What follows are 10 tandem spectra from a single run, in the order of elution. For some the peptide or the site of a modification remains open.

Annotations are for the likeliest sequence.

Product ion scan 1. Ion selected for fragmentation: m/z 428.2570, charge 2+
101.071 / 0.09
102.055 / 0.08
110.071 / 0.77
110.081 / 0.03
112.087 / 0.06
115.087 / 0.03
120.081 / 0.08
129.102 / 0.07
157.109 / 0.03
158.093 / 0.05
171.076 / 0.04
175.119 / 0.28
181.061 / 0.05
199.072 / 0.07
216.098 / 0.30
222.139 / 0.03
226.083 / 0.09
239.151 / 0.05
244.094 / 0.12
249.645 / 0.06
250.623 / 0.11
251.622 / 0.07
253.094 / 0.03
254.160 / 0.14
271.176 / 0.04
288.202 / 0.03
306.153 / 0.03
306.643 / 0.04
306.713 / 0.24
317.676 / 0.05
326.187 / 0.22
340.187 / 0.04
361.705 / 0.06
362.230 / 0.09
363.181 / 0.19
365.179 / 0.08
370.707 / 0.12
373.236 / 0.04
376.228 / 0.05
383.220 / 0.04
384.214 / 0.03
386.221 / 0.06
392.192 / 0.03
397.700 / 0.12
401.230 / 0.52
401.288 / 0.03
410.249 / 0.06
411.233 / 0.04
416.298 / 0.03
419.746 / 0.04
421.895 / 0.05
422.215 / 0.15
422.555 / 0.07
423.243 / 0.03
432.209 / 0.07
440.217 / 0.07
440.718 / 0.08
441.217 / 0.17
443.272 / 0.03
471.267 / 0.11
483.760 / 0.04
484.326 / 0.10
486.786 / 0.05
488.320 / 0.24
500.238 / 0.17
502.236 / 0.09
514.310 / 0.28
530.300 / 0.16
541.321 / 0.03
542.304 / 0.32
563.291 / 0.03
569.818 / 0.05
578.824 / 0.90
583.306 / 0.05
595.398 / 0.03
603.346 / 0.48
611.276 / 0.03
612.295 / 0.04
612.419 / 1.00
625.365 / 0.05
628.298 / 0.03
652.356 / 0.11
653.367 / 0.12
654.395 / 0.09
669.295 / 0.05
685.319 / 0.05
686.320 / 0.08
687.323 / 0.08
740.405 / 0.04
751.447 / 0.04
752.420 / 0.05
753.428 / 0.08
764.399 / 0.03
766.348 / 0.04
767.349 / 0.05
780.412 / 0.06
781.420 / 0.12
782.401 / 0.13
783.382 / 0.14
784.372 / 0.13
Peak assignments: no assignments
First choice: none found
Seems to contain ions of: RPFPPGQHGMR, charge 3, m/z 427.22; its peaks: y1 175.119, b2 254.160, y3 363.181, b3 401.230, y4 500.238, y5 628.298, b6 652.356, y6 685.319, b7 780.412

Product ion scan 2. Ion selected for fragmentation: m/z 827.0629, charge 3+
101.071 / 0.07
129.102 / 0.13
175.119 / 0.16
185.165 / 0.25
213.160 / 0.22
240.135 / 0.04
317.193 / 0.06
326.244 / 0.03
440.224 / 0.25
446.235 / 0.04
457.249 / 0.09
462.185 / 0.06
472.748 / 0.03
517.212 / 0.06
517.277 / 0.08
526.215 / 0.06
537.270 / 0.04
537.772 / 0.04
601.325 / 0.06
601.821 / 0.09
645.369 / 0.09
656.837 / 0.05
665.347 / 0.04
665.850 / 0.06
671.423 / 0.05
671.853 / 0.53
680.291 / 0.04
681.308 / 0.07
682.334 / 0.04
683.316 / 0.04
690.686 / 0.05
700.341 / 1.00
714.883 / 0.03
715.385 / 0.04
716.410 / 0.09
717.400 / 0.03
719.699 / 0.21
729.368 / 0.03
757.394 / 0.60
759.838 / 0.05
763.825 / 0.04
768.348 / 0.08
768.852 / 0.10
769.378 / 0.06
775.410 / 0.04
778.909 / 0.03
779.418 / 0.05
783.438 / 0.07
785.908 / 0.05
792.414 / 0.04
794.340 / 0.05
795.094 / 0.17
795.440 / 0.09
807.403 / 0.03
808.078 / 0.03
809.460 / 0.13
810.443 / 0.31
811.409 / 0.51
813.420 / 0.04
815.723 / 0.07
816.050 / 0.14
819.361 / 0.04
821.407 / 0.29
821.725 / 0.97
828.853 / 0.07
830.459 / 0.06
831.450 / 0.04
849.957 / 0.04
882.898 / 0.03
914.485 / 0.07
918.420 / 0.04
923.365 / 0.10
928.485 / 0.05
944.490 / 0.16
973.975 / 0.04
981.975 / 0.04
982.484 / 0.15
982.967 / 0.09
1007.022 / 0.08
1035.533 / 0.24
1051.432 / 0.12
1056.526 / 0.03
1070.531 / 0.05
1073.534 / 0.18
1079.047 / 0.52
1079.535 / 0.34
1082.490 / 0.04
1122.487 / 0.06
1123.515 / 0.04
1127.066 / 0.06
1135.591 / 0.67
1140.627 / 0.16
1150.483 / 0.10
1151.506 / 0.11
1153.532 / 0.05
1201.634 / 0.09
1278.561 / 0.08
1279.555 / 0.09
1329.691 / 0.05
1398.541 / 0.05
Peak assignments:
mz,ion
175.119,y1 +R
317.193,y3 +AA
446.235,y4 +E
517.277,y5 +A
645.369,y6 +K
716.410,y7 +A
830.459,y8 +N
944.490,y9 +N
472.748,y9^2+
1073.534,y10 +E
537.270,y10^2+
1201.634,y11 +K
601.325,y11^2+
1329.691,y12 +Q
665.347,y12^2+
714.883,y13^2+ +V
778.909,y14^2+ +Q
517.212,b4
680.291,b5 +Y
794.340,b6 +N
923.365,b7 +E
462.185,b7^2+
1051.432,b8 +Q
526.215,b8^2+
1150.483,b9 +V
1278.561,b10 +Q
768.348,b12^2+ +KE
981.975,b16^2+
813.420,y8-17
1056.526,y10-17
656.837,y12-17^2+
759.838,b12-17^2+
101.071,imm Q
537.772,y10^2+ M+1
665.850,y12^2+ M+1
715.385,y13^2+ M+1
768.852,b12^2+ M+1
779.418,y14^2+ M+1
1279.555,b10 M+1
First choice: MRNDYNEQVQKENNAKAEAAR, 0.99

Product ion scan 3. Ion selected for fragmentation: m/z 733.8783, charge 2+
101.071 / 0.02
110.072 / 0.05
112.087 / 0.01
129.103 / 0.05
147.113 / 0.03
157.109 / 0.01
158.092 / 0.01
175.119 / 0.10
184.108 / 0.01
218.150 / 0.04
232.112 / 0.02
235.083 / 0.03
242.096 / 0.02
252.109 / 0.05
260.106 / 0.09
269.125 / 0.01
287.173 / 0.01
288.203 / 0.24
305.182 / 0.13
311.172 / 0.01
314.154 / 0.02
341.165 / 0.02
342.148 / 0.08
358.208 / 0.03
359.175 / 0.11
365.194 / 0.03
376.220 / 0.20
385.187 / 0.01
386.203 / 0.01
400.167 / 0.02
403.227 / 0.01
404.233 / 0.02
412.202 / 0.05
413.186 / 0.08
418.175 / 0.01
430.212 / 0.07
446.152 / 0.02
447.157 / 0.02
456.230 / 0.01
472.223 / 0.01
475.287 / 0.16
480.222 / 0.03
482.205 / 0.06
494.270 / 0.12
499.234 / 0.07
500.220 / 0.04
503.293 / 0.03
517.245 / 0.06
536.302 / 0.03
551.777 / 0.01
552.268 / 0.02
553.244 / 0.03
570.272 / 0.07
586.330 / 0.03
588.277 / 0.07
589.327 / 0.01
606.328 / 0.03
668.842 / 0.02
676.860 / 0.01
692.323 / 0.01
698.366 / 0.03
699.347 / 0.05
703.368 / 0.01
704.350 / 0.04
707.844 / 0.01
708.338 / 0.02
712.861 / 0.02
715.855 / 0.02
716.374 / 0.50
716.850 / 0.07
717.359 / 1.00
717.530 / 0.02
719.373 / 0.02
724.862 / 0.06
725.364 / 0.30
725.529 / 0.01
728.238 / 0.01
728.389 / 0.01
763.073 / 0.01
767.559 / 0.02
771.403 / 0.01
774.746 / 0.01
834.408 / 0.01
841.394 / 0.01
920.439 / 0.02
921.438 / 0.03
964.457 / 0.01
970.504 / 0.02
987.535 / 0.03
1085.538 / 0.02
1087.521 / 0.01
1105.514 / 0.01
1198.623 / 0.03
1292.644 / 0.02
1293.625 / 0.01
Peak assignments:
mz,ion
175.119,y1 +R
503.293,y4 +QLS
987.535,y8
494.270,y8^2+
551.777,y9^2+ +D
676.860,y11^2+ +HL
252.109,b2 +NH
365.194,b3 +L
480.222,b4 +D
964.457,b8
1292.644,b11 +QLS
157.109,y1-18
158.092,y1-17
358.208,y3-17
771.403,y6-17
386.203,y6-17^2+
970.504,y8-17
1085.538,y9-17
1198.623,y10-17
235.083,b2-17
724.862,p-18^2+
725.364,p-17^2+
101.071,imm Q
110.072,imm H
112.087,imm R-17
First choice: NHLDQAREQLSR, 0.99

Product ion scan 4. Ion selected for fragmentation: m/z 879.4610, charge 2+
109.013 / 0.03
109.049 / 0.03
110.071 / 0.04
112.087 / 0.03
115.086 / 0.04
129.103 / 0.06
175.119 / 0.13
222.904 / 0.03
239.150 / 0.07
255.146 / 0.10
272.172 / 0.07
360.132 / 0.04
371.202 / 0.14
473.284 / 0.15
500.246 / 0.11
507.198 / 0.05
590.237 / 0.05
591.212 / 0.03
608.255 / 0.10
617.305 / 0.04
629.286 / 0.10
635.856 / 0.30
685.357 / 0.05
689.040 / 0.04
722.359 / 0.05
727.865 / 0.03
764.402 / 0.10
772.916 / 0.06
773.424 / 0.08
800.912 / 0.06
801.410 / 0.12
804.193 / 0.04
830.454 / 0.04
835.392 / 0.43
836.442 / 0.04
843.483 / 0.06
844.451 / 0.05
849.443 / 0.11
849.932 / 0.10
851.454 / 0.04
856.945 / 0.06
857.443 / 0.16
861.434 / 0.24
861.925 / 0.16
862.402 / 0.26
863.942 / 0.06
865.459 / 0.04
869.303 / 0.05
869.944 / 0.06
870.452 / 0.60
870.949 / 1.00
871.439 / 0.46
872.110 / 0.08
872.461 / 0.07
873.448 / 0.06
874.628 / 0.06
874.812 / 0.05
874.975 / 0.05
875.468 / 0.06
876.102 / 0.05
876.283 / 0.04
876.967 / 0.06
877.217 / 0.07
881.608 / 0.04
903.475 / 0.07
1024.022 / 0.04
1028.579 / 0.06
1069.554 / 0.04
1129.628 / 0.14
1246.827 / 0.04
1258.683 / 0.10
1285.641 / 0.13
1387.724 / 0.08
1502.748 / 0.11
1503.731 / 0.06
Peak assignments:
mz,ion
175.119,y1 +R
473.284,y4 +QIG
843.483,y8
1028.579,y10 +GK
1129.628,y11 +T
1258.683,y12 +E
1387.724,y13 +E
1502.748,y14 +D
371.202,b3 +VRD
500.246,b4 +E
629.286,b5 +E
1285.641,b12
685.357,y13-18^2+
239.150,b2-17
870.452,p-18^2+
870.949,p-17^2+
112.087,imm R-17
First choice: VRDEETGKAAVEQIGR, 0.99

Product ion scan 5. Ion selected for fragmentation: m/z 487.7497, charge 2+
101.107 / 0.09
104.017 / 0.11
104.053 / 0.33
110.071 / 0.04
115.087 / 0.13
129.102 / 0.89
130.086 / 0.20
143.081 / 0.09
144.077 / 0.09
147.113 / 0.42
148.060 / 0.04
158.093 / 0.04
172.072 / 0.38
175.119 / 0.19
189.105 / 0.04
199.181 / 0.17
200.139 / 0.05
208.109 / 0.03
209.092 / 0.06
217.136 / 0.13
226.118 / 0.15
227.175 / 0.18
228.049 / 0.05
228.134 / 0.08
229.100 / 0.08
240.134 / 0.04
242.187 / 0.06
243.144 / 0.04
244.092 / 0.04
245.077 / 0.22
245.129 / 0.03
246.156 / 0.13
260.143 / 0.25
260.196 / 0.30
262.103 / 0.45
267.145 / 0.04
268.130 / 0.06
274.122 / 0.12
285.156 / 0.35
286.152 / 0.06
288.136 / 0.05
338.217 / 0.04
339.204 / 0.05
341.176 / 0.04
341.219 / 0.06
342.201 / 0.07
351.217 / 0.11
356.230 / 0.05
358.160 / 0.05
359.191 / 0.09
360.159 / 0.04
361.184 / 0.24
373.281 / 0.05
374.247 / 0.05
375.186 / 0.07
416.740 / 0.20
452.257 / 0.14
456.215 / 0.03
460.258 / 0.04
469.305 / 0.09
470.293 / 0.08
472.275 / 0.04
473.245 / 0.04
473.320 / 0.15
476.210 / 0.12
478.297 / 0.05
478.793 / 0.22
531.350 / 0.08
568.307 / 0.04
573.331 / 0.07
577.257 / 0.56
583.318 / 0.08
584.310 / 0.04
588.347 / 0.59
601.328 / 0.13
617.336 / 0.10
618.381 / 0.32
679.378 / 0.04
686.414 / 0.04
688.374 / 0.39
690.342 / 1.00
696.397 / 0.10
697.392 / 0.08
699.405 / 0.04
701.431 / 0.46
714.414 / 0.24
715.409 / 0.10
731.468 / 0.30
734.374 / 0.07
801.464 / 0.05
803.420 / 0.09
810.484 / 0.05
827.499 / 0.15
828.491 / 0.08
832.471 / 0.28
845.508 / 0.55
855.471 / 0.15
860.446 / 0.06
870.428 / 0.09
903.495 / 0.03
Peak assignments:
mz,ion
175.119,y1 +R
361.184,y3 +GE
476.210,y4 +D
577.257,y5 +T
690.342,y6 +I
803.420,y7 +I
860.446,y8 +G
172.072,b2 +NG
285.156,b3 +I
158.093,y1-17
286.152,y2-18
267.145,b3-18
268.130,b3-17
144.077,a2
First choice: NGIITDGER, 0.99
Apparently also in the isolation window: KNLSGTILK, charge 2, m/z 487.31; its peaks: y1 147.113, b2 243.144, y2 260.196, b3 356.230, y3 373.281, y5 531.350, b6 601.328, y6 618.381, b7 714.414, y7 731.468, b8 827.499, y8 845.508

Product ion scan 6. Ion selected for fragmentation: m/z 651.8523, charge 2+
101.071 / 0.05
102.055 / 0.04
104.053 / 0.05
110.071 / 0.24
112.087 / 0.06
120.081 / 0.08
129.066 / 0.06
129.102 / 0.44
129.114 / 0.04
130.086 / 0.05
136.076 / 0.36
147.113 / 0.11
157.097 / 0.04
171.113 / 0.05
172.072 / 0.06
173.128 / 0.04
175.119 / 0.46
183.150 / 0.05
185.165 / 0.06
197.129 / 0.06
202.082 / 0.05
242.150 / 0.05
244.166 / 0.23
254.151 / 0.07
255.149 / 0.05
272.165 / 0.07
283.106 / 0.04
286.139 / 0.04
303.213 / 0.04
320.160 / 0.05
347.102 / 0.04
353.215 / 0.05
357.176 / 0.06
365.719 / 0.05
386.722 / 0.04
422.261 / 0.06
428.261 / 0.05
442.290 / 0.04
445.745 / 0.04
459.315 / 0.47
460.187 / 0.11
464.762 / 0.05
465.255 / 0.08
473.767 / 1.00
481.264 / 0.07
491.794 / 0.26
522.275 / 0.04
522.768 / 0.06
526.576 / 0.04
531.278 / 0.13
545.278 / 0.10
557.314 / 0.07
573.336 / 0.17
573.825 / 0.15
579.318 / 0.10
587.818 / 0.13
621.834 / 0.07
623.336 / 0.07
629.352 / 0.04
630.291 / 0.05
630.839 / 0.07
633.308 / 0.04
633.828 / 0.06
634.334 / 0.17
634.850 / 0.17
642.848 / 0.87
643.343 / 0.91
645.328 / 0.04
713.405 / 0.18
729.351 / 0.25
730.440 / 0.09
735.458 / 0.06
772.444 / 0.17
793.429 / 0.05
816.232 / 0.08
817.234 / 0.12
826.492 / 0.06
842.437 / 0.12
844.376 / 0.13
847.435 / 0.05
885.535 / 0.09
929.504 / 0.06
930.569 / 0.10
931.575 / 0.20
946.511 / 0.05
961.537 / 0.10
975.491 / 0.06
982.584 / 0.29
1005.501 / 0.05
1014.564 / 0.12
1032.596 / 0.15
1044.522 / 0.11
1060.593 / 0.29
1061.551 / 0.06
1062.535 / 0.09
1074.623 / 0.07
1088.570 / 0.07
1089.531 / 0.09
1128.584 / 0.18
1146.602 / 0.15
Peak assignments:
mz,ion
175.119,y1 +R
459.315,y3 +KR
730.440,y6 +GVD
365.719,y6^2+
422.261,y7^2+ +L
473.767,y8^2+ +C
1061.551,y9 +D
531.278,y9^2+
587.818,y10^2+ +L
623.336,y11^2+ +A
129.066,b2 +GA
242.150,b3 +L
357.176,b4 +D
460.187,b5 +C
630.291,b7 +LG
729.351,b8 +V
844.376,b9 +D
1128.584,b11 +KR
442.290,y3-17
557.314,y4-17
713.405,y6-17
826.492,y7-17
929.504,y8-17
464.762,y8-18^2+
465.255,y8-17^2+
1044.522,y9-17
522.275,y9-18^2+
522.768,y9-17^2+
101.071,a2
642.848,p-18^2+
643.343,p-17^2+
129.102,int GV-28
157.097,int GV
171.113,int LG
112.087,imm R-17
129.114,imm R
First choice: GALDCLGVDKRR, 0.99

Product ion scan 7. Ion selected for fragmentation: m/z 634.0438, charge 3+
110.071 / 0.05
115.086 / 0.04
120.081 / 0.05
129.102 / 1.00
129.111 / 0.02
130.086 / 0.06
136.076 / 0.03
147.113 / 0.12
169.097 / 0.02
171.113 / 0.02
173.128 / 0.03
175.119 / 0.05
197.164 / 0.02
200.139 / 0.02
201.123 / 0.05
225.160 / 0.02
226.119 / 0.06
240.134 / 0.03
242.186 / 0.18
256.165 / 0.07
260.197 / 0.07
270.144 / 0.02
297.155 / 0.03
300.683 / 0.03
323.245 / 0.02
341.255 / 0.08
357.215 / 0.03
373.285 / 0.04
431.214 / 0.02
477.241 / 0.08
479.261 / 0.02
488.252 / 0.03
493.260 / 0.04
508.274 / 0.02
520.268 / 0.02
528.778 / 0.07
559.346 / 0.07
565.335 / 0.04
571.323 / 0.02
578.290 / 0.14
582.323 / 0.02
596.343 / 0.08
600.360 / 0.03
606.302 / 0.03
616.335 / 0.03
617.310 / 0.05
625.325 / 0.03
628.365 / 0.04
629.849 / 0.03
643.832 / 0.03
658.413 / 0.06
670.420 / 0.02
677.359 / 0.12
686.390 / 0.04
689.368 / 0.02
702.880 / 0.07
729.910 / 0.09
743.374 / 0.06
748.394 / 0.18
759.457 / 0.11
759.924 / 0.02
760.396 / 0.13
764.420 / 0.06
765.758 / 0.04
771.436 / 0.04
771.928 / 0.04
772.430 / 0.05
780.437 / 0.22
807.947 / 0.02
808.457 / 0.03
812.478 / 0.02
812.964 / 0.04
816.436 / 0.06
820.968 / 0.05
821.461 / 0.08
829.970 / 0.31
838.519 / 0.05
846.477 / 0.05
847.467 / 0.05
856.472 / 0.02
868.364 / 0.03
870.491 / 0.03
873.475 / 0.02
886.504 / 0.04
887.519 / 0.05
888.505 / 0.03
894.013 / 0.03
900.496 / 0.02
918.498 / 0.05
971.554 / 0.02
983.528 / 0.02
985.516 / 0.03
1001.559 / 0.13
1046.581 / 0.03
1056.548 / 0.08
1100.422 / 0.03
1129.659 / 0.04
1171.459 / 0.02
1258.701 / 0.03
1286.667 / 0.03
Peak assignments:
mz,ion
147.113,y1 +K
260.197,y2 +I
373.285,y3 +I
559.346,y5 +AD
658.413,y6 +V
759.457,y7 +T
887.519,y8 +Q
1001.559,y9 +N
1129.659,y10 +K
565.335,y10^2+
1258.701,y11 +E
629.849,y11^2+
686.390,y12^2+ +L
729.910,y13^2+ +S
780.437,y14^2+ +T
829.970,y15^2+ +V
894.013,y16^2+ +K
596.343,y16^3+
242.186,b2 +LK
341.255,b3 +V
764.420,b14^2+
820.968,b15^2+ +I
129.102,y1-18
130.086,y1-17
870.491,y8-17
771.436,y14-18^2+
771.928,y14-17^2+
821.461,y15-17^2+
225.160,b2-17
323.245,b3-18
256.165,b5-18^2+
628.365,p-17^3+
431.214,int TSLE
772.430,y14-17^2+ M+1
First choice: LKVTSLEKNQTVADIIK, 0.99

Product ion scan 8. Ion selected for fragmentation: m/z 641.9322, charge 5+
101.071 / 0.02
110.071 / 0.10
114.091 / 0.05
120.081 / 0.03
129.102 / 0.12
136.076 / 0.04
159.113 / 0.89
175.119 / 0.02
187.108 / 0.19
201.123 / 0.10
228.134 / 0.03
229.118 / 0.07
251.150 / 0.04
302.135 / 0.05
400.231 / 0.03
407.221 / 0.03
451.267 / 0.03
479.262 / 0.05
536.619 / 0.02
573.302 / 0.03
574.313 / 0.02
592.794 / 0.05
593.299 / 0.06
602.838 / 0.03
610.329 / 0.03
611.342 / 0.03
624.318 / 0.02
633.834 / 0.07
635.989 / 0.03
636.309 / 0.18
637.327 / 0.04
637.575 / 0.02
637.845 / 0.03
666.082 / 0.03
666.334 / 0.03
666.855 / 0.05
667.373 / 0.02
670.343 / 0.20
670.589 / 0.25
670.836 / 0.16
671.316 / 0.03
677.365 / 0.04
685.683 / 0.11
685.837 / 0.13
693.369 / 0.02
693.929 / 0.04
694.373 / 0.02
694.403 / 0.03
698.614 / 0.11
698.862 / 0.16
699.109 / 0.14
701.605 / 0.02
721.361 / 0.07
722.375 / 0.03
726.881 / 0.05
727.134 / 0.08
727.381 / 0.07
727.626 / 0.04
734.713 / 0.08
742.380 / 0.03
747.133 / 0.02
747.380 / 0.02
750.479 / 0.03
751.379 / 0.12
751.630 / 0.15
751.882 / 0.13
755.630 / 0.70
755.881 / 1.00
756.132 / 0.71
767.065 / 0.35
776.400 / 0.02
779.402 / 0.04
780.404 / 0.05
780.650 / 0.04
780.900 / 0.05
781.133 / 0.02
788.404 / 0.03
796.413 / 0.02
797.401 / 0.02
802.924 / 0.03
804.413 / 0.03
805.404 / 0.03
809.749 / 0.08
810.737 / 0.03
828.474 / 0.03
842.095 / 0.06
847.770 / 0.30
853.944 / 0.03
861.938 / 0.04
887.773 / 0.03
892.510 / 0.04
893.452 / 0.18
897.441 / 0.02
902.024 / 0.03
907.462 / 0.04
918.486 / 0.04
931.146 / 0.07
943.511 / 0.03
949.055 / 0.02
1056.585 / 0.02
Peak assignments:
mz,ion
175.119,y1 +R
400.231,y3 +QP
407.221,y6^2+ +RQE
592.794,y10^2+
636.309,y11^2+ +S
685.837,y12^2+ +V
742.380,y13^2+ +L
685.683,y18^3+
734.713,y19^3+ +F
767.065,y20^3+ +P
809.749,y21^3+ +Q
847.770,y22^3+ +N
893.452,y23^3+ +H
931.146,y24^3+ +L
187.108,b2 +SV
302.135,b3 +D
779.402,b7
907.462,b8 +Q
805.404,b14^2+
861.938,b15^2+ +L
918.486,b16^2+ +L
796.413,y6-17
159.113,a2
479.262,int DILH
101.071,imm Q
110.071,imm H
120.081,imm F
593.299,y10^2+ M+1
First choice: SVDILHNQPFMGRNLLVSGANERQEQPR, 0.99

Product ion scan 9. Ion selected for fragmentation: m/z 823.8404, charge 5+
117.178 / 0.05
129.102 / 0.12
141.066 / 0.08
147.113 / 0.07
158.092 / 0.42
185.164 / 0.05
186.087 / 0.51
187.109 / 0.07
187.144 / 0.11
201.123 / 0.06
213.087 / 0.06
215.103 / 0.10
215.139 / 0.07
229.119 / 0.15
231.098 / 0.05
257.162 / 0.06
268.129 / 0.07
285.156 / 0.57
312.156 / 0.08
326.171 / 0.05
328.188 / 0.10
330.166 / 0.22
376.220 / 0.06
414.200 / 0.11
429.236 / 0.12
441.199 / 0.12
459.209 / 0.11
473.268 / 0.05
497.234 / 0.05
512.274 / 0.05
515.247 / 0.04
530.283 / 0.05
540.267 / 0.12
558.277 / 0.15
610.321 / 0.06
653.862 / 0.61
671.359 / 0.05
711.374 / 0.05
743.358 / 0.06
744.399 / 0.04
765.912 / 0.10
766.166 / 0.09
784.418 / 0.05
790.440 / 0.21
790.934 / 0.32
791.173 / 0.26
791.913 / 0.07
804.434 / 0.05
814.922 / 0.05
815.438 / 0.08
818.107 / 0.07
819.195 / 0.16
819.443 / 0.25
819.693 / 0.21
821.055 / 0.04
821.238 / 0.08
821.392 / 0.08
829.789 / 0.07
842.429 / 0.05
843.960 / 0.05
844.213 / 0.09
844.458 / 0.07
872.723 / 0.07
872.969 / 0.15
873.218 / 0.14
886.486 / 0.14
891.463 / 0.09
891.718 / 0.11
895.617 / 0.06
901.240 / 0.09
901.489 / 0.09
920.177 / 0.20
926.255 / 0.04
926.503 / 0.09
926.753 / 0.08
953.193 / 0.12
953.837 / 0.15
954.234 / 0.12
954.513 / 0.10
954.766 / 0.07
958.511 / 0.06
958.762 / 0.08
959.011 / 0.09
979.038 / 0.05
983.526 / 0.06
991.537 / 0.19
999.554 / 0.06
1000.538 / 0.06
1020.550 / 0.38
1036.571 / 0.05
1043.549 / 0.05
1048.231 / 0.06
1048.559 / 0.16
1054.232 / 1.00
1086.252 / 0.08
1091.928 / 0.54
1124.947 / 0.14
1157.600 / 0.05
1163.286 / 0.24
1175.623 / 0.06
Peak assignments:
mz,ion
147.113,y1 +K
376.220,y4 +SAA
790.440,y14^2+
829.789,y23^3+
886.486,y25^3+ +GI
920.177,y26^3+ +T
953.193,y27^3+ +V
991.537,y28^3+ +D
1020.550,y29^3+ +S
1054.232,y30^3+ +T
1091.928,y31^3+ +I
1124.947,y32^3+ +V
1163.286,y33^3+ +D
186.087,b2 +NA
285.156,b3 +V
414.200,b4 +E
515.247,b5 +T
743.358,b7 +LD
842.429,b8 +V
1175.623,b23^2+
129.102,y1-18
201.123,y2-17
268.129,b3-17
497.234,b5-18
610.321,b6-18
158.092,a2
257.162,a3
187.109,int DV-28
187.144,int TL-28
213.087,int ET-18
215.103,int DV
215.139,int TL
229.119,int VE
231.098,int ET
312.156,int VET-18
328.188,int LDV
330.166,int VET
429.236,int TLDV
459.209,int ETLD
First choice: NAVETLDVITSDVTGIHATGRKAADGRDVYHIHIISAAK, 0.90

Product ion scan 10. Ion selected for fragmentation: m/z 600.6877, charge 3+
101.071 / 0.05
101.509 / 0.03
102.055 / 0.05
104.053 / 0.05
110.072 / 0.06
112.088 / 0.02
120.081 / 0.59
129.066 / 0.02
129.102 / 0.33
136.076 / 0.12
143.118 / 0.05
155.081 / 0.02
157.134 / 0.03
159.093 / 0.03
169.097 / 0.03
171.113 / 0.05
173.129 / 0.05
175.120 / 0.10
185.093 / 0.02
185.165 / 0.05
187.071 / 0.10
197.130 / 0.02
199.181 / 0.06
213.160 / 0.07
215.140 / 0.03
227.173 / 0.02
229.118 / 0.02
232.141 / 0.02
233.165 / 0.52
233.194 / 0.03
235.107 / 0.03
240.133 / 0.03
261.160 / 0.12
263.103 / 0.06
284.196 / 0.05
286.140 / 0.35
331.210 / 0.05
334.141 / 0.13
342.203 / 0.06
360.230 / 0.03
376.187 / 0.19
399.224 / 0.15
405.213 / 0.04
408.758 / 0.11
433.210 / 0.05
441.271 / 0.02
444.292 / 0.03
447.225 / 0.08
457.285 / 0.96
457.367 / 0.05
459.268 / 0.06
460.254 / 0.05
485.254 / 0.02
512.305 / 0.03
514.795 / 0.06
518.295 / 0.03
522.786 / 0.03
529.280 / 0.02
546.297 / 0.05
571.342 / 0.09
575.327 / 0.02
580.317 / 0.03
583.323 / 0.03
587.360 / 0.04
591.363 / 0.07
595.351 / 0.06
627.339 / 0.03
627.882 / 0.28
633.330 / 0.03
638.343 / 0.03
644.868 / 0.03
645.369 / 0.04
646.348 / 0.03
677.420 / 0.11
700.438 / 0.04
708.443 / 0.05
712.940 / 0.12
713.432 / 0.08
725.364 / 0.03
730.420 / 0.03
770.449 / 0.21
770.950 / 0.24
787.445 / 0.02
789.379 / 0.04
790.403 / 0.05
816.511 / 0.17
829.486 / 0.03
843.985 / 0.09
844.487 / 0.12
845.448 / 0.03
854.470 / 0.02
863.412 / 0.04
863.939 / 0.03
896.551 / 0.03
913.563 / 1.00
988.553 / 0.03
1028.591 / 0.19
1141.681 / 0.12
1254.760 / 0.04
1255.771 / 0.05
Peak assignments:
mz,ion
175.120,y1 +R
232.141,y2 +G
331.210,y3 +V
444.292,y4 +I
591.363,y5 +F
360.230,y6^2+ +K
816.511,y7 +P
408.758,y7^2+
913.563,y8 +P
457.285,y8^2+
1028.591,y9 +D
514.795,y9^2+
1141.681,y10 +L
571.342,y10^2+
1254.760,y11 +L
627.882,y11^2+
677.420,y12^2+ +V
712.940,y13^2+ +A
770.449,y14^2+ +D
843.985,y15^2+ +F
261.160,b2 +LF
376.187,b3 +D
447.225,b4 +A
546.297,b5 +V
233.165,a2
518.295,a5
143.118,int AV-28
171.113,int AV
185.165,int VL-28
187.071,int DA
213.160,int VL
229.118,int LD
235.107,int FD-28
263.103,int FD
284.196,int AVL
286.140,int DAV
334.141,int FDA
342.203,int LLD
399.224,int DAVL
433.210,int FDAV
441.271,int VLLD
112.088,imm R-17
120.081,imm F
770.950,y14^2+ M+1
844.487,y15^2+ M+1
1255.771,y11 M+1
First choice: LFDAVLLDPPKFIVGR, 0.99

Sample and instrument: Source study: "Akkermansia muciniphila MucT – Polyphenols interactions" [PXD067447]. Taxonomy: Akkermansia muciniphila ATCC BAA-835. The sample: strain: MucT (ATCC BAA-835); material: cells; medium: basal medium; treatment: vehicle control; time: 12 h. For digestion, trypsin was used. Instrument: Orbitrap Exploris 480; fragmentation: HCD.